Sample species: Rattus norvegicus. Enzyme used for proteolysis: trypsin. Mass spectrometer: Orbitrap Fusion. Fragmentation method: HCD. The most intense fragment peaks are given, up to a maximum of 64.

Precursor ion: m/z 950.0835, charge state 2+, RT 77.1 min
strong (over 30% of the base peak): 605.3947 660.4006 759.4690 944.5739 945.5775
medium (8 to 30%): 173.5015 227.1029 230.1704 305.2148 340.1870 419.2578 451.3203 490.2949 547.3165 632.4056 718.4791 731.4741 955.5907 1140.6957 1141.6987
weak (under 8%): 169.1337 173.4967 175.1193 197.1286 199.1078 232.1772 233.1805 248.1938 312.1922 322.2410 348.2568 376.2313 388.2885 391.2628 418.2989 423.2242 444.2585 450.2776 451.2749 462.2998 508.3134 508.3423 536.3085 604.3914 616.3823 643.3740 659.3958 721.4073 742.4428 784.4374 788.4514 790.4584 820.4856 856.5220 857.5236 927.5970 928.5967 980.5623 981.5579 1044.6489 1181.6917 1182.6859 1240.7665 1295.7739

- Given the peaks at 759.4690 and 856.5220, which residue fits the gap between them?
  Measured gap 97.0530 versus residue mass 97.0528: a match to proline (P).

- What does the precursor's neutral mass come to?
  The calculation (m/z − 1.00728) × 2 returns 1898.152 Da.

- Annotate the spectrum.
  451.3203 is y1 +K[TMTpro], 508.3423 is y2 +G, 605.3947 is y3 +P, 718.4791 is y4 +L, 944.5739 is y6 +PE, 1140.6957 is y8 +PV, 419.2578 is b1 +[TMTpro]-N, 490.2949 is b2 +A, 547.3165 is b3 +G, 660.4006 is b4 +L, 759.4690 is b5 +V, 856.5220 is b6 +P, 955.5907 is b7 +V, 1181.6917 is b9 +PE, 643.3740 is b4-NH3, 742.4428 is b5-NH3, 391.2628 is a1, 462.2998 is a2, 632.4056 is a4, 731.4741 is a5, 927.5970 is a7, 169.1337 is internal VP-CO, 197.1286 is internal VP, 199.1078 is internal PE-CO, 227.1029 is internal PE, 340.1870 is internal PEL, 423.2242 is internal PVPE, 536.3085 is internal PVPEL, 305.2148 is cleaved tag, 857.5236 is b6 iso1, 945.5775 is y6 iso1, 1182.6859 is b9 iso1

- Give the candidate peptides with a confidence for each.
  [TMTpro]-NAGLVPVPELPGK[TMTpro] (99%)

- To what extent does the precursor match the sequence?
  Referenced to the computed m/z of 950.0816, the error is +2.0 ppm.

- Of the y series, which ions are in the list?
  y1, y2, y3, y4, y6 and y8.

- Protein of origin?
  RCG34411, isoform CRA_a (Snx11, A6HIG1), residues 73 to 85.

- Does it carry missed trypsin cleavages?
  No, none.